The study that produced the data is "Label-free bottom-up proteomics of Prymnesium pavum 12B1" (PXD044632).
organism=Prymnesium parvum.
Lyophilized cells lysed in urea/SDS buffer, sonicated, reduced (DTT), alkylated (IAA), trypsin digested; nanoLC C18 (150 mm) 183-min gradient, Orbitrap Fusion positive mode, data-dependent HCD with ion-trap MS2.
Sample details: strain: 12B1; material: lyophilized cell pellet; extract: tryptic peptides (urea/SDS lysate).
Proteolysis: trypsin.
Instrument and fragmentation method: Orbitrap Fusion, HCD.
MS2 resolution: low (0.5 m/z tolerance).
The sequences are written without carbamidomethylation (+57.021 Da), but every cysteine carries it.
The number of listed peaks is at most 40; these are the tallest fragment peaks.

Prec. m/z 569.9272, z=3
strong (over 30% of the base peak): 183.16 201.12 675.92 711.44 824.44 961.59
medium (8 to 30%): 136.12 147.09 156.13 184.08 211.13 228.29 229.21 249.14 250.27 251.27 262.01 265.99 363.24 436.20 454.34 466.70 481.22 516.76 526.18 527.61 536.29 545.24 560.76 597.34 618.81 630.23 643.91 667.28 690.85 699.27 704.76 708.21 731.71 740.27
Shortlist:
1. EVENM[+15.9949]GAHLNAYTSR: very strong
Formula: C70H110N22O26S; Theoretical neutral mass: 1706.7682 Da; Matched intensity: 55%; Bond coverage: 12 of 14; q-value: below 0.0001; Order not shown by the fragments: E1-V2, S14-R15
Fragment matches: y2 at 262.01, y3 at 363.24, y4 at 526.18, y5 at 597.34, y6 at 711.44, y7 at 824.44, y8 at 961.59, y8²⁺ at 481.22, y9²⁺ at 516.76, y10²⁺ at 545.24, y11²⁺ at 618.81, y12²⁺ at 675.92, y13²⁺ at 740.27, b2 at 229.21, b2-H2O at 211.13, a2 at 201.12, imm Y at 136.12